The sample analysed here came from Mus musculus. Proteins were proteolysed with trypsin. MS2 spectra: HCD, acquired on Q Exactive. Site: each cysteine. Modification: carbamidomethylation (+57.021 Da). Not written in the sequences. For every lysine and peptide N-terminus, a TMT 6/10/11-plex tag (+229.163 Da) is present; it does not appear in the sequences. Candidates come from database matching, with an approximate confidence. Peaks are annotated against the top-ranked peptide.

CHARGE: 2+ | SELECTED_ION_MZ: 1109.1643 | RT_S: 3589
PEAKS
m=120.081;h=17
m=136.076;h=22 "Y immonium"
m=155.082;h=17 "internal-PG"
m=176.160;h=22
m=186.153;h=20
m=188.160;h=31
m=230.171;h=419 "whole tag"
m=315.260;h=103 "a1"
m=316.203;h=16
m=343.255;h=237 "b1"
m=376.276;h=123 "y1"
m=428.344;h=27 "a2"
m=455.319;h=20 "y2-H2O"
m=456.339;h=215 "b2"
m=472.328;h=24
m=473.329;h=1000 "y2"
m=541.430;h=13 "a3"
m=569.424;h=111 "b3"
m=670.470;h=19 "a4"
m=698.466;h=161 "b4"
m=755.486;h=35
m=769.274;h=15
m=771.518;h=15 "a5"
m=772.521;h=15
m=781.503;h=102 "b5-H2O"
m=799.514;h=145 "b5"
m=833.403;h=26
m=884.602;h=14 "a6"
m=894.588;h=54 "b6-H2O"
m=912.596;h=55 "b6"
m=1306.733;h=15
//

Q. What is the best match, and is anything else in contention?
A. LLLETLPGYSLSLDPK
Match probability: 99%

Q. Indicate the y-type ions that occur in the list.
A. y1 and y2.

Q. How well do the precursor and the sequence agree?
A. The expected m/z is 1109.1610, making the error +3.0 ppm.